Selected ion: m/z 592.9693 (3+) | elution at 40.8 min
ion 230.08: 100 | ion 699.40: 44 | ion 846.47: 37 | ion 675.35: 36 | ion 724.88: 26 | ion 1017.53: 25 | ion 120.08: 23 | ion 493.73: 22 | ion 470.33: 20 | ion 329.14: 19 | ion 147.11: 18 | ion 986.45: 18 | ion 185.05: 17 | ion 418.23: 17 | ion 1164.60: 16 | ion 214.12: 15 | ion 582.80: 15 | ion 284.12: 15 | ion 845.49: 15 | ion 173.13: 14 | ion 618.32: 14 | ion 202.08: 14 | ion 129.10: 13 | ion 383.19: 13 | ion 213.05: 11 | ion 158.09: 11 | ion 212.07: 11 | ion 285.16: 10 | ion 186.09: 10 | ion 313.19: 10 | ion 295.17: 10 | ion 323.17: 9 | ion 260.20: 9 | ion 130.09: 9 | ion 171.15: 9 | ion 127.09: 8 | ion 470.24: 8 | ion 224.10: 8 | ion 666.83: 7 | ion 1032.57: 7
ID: DNVVNAFD[Carbamidomethyl]SC[Carbamidomethyl]KPLLK - 90%
Modifications: carbamidomethylation on D8 and carbamidomethylation on C10; Elemental formula: C77H125N21O25S; Calculated mass: 1775.8876 Da; Precursor error: -0.9 ppm; Share of listed intensity explained: 64%; Stretches of unproven order: D1-N2, S9-K11, P12-L13
Ion assignments: 120.08 -> imm. F, 129.10 -> y1-H2O, 130.09 -> y1-NH3, 147.11 -> y1, 158.09 -> internal-NA-CO, 186.09 -> internal-NA, 202.08 -> a2, 212.07 -> b2-H2O, 213.05 -> b2-NH3, 214.12 -> internal-NV, 230.08 -> b2, 260.20 -> y2, 285.16 -> internal-VNA, 313.19 -> internal-NVV, 329.14 -> b3, 470.33 -> y4, 582.80 -> y9++, 618.32 -> y10++, 666.83 -> y11-NH3++, 675.35 -> y11++, 724.88 -> y12++, 845.49 -> y7, 1017.53 -> y8, 1164.60 -> y9

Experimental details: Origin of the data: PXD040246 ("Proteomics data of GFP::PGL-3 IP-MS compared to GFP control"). In terms of species, the sample is from Caenorhabditis elegans. Sample conditions: material: embryos; treatment: heat stress (26 °C); extract: GFP-Trap immunoprecipitation. Enzymatic digestion was performed using trypsin. Which instrument and fragmentation? Orbitrap Exploris 480 and HCD.